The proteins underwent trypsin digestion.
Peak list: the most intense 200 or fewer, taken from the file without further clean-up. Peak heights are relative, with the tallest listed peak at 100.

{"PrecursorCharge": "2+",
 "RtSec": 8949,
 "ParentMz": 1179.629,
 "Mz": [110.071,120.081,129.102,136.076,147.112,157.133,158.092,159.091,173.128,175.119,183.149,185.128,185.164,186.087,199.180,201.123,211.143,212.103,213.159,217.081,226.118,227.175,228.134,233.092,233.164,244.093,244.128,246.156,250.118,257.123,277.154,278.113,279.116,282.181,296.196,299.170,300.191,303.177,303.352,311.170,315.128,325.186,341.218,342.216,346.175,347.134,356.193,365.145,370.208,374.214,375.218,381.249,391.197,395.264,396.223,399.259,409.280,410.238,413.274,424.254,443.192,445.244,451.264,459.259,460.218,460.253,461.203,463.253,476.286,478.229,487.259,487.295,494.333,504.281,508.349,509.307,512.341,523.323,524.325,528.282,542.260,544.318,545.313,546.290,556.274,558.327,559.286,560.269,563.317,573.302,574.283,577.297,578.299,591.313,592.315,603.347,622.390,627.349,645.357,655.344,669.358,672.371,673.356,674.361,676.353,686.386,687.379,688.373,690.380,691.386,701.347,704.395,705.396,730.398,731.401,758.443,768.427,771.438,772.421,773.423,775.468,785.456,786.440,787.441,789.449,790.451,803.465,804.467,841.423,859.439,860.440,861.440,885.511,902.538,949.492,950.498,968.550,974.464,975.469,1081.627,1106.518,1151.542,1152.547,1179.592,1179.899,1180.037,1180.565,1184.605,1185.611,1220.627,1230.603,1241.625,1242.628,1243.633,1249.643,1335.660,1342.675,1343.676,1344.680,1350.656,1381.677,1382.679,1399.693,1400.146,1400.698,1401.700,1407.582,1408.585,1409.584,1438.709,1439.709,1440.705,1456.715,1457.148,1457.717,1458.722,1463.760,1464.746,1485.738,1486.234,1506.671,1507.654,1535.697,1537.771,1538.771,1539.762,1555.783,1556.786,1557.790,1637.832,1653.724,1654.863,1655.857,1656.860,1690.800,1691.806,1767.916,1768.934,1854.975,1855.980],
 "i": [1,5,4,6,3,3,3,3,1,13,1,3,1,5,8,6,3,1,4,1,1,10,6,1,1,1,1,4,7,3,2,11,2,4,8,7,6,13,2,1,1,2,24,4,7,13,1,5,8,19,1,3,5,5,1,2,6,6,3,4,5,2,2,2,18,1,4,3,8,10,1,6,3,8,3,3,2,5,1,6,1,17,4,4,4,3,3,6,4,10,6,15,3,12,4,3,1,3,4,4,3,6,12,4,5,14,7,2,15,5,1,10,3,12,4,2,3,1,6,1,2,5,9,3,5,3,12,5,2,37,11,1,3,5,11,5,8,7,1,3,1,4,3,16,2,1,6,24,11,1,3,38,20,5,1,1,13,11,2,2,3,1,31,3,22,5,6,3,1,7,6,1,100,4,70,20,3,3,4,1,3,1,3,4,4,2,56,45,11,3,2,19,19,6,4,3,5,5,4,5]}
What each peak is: 136.076 imm(Y) | 157.133 int(IA-CO) | 158.092 y1-NH3 | 159.091 imm(W) | 173.128 int(SL-CO) | 175.119 y1 | 183.149 int(PL-CO) | 185.128 int(IA) | 185.164 int(LV-CO) | 199.180 a2 | 201.123 int(SL) | 211.143 int(PL) | 213.159 int(LV) | 227.175 b2 | 228.134 int(IN) | 246.156 y2 | 250.118 int(NY-CO) | 278.113 int(NY) | 279.116 int(NY) isotope | 282.181 int(SLV-H2O) | 299.170 int(GIAG) | 300.191 int(SLV) | 303.177 y3 | 341.218 b3 | 347.134 int(NYS-H2O) | 365.145 int(NYS) | 374.214 y4 | 375.218 y4 isotope | 391.197 int(INY) | 399.259 int(SLVV) | 463.253 int(YSLV) | 476.286 a4 | 478.229 int(INYS) | 487.259 b4-NH3 | 487.295 y5 | 504.281 b4 | 544.318 y6 | 563.317 a5 | 573.302 b5-H2O | 574.283 b5-NH3 | 591.313 b5 | 592.315 b5 isotope | 686.386 b6-H2O | 704.395 b6 | 705.396 b6 isotope | 730.398 y7 | 731.401 y7 isotope | 775.468 a7 | 785.456 b7-H2O | 786.440 b7-NH3 | 787.441 b7-NH3 isotope | 803.465 b7 | 804.467 b7 isotope | 841.423 y8-H2O | 859.439 y8 | 860.440 y8 isotope | 861.440 y8 2nd isotope | 885.511 b8-NH3 | 902.538 b8 | 974.464 y9 | 975.469 y9 isotope | 1184.605 y11 | 1185.611 y11 isotope | 1241.625 y12 | 1242.628 y12 isotope | 1243.633 y12 2nd isotope | 1342.675 y13 | 1343.676 y13 isotope | 1344.680 y13 2nd isotope | 1381.677 y14-H2O | 1382.679 y14-H2O isotope | 1399.693 y14 | 1400.698 y14 isotope | 1401.700 y14 2nd isotope | 1438.709 y15-H2O | 1439.709 y15-H2O isotope | 1440.705 y15-H2O 2nd isotope | 1456.715 y15 | 1457.717 y15 isotope | 1458.722 y15 2nd isotope | 1537.771 y16-H2O | 1538.771 y16-H2O isotope | 1539.762 y16-H2O 2nd isotope | 1555.783 y16 | 1556.786 y16 isotope | 1557.790 y16 2nd isotope | 1637.832 y17-NH3 | 1654.863 y17 | 1655.857 y17 isotope | 1656.860 y17 2nd isotope | 1854.975 y19 | 1855.980 y19 isotope
Interpretation: LINYSLVVGGTGPLDEWGIAGAR
Chance of being right: 99%
Close rivals: none
Modifications: none
Calculated monoisotopic mass: 2357.2379 Da
Cleavages seen: 20 of 22
Order not shown by the fragments: P13-L14